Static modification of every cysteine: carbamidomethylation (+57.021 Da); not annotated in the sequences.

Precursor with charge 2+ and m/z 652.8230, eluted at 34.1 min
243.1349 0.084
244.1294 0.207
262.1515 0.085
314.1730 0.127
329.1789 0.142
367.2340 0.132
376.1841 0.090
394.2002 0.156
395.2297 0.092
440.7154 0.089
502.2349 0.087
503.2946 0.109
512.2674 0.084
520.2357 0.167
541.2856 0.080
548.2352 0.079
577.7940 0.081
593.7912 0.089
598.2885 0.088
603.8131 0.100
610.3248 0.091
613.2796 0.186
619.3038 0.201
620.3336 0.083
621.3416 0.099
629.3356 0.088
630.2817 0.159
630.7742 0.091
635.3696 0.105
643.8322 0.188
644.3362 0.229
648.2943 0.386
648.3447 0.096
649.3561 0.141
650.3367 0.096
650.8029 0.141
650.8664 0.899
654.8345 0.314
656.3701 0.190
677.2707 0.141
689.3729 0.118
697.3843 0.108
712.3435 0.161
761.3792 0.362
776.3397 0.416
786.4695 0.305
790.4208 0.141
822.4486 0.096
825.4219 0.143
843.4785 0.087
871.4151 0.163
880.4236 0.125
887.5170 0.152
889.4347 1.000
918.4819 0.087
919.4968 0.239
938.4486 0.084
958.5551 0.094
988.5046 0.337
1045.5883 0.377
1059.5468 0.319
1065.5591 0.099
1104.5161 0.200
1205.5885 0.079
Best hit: SISQIVEEDER - firm
Mods: none | Chemical formula: C53H89N15O23 | Theoretical neutral mass: 1303.6256 Da | Cleavages seen: 5 of 10 | Precursor neutral mass: 1303.631 Da
Assigned peaks: b5-NH3 at 512.27, y4 at 548.24, y5 at 677.27, y6 at 776.34, y7-H2O at 871.42, y7 at 889.43, y9 at 1104.52
Looks chimeric with: ELAVQIQEESR, 2+, precursor 651.34. Ions: b2 at 243.13, y2 at 262.15, b3 at 314.17, y4 at 520.24, y5 at 648.29, y6 at 761.38, y8 at 988.50, y9 at 1059.55

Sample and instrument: Taxonomy: Arabidopsis thaliana. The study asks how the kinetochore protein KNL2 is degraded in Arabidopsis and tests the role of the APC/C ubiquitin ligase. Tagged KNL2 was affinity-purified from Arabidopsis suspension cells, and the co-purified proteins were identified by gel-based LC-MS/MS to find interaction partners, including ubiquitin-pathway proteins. The sample: extract: IgG bead affinity purification, in-gel tryptic digest. The peptides come from proteins digested with trypsin. Data acquired on maXis.